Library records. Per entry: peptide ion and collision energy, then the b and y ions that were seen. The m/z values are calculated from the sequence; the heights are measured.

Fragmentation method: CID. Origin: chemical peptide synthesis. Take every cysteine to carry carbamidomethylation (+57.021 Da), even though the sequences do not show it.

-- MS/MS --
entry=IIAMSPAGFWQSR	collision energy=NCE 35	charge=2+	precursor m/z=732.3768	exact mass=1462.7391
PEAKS
#1 227.1754	5 (b2)
#2 262.1510	2 (y2)
#3 298.2125	11 (b3)
#4 390.2096	4 (y3)
#5 429.2530	5 (b4)
#6 474.7379	8 (y8++)
#7 516.2850	22 (b5)
#8 518.2540	10 (y9++)
#9 576.2889	14 (y4)
#10 583.7742	5 (y10++)
#11 613.3378	1 (b6)
#12 619.2928	33 (y11++)
#13 675.8348	3 (y12++)
#14 684.3749	7 (b7)
#15 723.3573	31 (y5)
#16 741.3964	1 (b8)
#17 780.3787	13 (y6)
#18 851.4158	4 (y7)
#19 888.4648	8 (b9)
#20 948.4686	100 (y8)
#21 1035.5006	55 (y9)
#22 1074.5441	5 (b10)
#23 1166.5411	16 (y10)
#24 1202.6027	4 (b11)
#25 1237.5782	25 (y11)
#26 1289.6348	1 (b12)

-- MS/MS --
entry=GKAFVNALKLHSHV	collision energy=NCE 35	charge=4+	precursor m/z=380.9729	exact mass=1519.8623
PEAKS
#1 118.0863	1 (y1)
#2 129.0840	11 (b3++)
#3 186.1237	13 (b2)
#4 240.1217	3 (y4++)
#5 252.1525	11 (b5++)
#6 255.1452	1 (y2)
#7 257.1608	3 (b3)
#8 278.5046	4 (y7+++)
#9 296.6637	5 (y5++)
#10 302.1836	13 (y8+++)
#11 309.1739	8 (b6++)
#12 310.5237	1 (b9+++)
#13 340.1979	47 (y9+++)
#14 342.1772	10 (y3)
#15 344.6925	5 (b7++)
#16 348.2184	5 (b10+++)
#17 360.7112	15 (y6++)
#18 373.2207	6 (y10+++)
#19 393.9048	6 (b11+++)
#20 404.2292	38 (b4)
#21 417.2532	52 (y7++)
#22 422.2435	8 (y11+++)
#23 445.9226	67 (y12+++)
#24 452.7718	76 (y8++)
#25 468.6017	30 (b13+++)
#26 479.2361	5 (y4)
#27 488.6209	1 (y13+++)
#28 503.2976	25 (b5)
#29 509.7932	100 (y9++)
#30 521.8240	4 (b10++)
#31 559.3275	13 (y10++)
#32 592.3202	5 (y5)
#33 617.3406	4 (b6)
#34 632.8617	3 (y11++)
#35 720.4152	3 (y6)

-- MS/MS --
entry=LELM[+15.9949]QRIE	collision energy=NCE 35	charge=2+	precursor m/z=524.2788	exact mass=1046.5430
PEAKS
#1 148.0604	1 (y1)
#2 243.1339	57 (b2)
#3 261.1445	17 (y2)
#4 346.6734	2 (y5++)
#5 356.2180	12 (b3)
#6 394.2102	44 (b6++)
#7 403.2155	94 (y6++)
#8 417.2456	22 (y3)
#9 450.7522	68 (b7++)
#10 467.7368	8 (y7++)
#11 503.2534	17 (b4)
#12 545.3042	49 (y4)
#13 631.3120	6 (b5)
#14 692.3396	46 (y5)
#15 787.4131	32 (b6)
#16 805.4236	100 (y6)
#17 900.4971	16 (b7)
#18 934.4662	6 (y7)